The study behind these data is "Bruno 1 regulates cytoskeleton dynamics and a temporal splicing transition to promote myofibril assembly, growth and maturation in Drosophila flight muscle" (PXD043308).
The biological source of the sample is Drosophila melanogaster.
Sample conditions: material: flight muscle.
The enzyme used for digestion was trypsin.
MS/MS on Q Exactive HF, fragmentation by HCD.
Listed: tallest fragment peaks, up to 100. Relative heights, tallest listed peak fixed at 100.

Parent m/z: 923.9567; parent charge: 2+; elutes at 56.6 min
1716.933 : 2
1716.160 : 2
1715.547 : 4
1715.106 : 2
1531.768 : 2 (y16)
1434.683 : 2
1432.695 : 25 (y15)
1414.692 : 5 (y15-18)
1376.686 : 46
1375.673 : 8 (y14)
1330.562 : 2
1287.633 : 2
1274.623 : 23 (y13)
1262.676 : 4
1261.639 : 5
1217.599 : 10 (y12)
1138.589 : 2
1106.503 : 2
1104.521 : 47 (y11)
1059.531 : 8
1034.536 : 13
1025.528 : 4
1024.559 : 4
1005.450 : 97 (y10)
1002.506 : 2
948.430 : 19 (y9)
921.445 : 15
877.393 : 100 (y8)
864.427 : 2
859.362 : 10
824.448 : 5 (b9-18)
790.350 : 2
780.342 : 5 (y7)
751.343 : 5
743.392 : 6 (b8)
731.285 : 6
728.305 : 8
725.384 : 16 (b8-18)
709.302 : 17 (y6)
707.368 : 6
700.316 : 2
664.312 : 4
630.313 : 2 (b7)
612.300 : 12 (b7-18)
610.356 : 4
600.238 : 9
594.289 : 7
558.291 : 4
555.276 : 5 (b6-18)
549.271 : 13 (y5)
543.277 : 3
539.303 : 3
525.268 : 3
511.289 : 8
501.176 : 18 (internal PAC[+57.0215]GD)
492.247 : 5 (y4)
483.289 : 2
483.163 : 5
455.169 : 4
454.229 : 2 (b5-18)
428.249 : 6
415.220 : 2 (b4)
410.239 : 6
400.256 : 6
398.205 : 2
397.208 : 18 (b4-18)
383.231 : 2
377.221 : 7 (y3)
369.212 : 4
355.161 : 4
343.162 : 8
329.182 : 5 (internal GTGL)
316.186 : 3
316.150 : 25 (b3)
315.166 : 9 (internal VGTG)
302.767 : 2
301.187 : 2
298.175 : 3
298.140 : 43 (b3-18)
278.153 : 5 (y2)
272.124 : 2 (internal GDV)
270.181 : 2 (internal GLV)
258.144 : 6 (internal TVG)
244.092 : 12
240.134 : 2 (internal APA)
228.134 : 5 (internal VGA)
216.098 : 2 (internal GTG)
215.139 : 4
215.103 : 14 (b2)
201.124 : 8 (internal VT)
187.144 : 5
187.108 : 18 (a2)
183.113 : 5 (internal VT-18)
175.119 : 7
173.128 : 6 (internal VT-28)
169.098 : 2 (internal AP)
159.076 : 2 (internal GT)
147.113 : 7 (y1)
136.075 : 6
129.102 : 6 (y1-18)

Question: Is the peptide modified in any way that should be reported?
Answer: Yes. Modification(s): carbamidomethylation on C14.

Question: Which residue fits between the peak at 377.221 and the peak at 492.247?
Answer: A gap of 115.026 fits aspartate (D), residue mass 115.027.

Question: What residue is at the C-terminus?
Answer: K (lysine).

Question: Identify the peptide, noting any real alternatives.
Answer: DVTVGTGLVGAPAC[+57.0215]GDVMK 99%

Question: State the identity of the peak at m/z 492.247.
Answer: The signal at m/z 492.247 corresponds to y4, namely the last 4 residues (DVMK), charge 1+.

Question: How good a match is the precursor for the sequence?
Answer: Theoretical m/z 923.9555; mass error +1.3 ppm.

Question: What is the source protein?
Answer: Iron-sulfur cluster assembly enzyme IscU (IscU, Q9VHK6), residues 47 to 65.